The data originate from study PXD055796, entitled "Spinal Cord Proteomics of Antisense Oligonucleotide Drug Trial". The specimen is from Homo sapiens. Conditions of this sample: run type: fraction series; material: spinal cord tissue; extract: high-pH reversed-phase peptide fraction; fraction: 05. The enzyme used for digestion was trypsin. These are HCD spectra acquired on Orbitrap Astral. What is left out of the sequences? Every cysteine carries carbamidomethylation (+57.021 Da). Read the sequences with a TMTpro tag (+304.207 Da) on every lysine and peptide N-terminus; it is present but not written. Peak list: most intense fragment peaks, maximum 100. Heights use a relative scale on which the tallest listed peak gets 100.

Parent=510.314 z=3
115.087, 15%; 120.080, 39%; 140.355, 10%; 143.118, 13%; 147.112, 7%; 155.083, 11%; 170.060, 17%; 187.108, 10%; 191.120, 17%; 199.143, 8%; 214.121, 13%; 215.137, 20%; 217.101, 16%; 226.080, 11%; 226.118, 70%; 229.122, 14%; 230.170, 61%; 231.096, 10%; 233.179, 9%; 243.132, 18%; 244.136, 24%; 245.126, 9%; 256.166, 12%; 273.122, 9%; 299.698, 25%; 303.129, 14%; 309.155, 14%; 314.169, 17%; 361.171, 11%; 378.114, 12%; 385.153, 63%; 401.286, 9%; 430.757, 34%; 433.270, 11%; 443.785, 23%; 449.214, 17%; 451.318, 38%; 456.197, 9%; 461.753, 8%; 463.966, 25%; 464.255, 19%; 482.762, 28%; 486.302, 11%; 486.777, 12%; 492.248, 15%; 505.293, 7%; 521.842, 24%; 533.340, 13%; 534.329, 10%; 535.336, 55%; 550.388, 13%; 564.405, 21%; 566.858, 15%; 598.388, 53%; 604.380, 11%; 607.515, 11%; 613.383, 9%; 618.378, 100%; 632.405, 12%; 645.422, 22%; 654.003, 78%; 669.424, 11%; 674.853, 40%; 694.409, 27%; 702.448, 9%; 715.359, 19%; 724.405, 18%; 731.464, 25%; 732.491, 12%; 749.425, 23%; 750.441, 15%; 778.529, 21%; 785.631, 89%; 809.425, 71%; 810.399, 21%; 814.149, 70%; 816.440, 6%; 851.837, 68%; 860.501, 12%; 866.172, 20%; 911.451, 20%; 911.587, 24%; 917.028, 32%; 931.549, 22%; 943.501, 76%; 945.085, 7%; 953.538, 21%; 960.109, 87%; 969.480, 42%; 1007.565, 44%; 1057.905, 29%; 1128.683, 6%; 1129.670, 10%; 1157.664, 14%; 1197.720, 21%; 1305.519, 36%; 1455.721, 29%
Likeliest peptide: AELLEAFK
Posterior probability: 90%
Runners-up: none
PTMs: only the fixed ones
Chemical formula: C59[13C]14H119N11[15N]4O19
Intensity explained: 14%
Bonds covered: 6 of 7
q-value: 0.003
Protein: BLOC-2 complex member HPS3 (HPS3, Q969F9)
Organism: Homo sapiens
Neutral mass: 1527.920 Da
Stretches of unproven order: A1-E2
Peak assignments: 618.378 = b3+, 598.388 = y2+, 120.080 = imm. F, 451.318 = y1+, 731.464 = b4+, 299.698 = y2++, 931.549 = b6+, 860.501 = b5+, 669.424 = y3+, 505.293 = b2+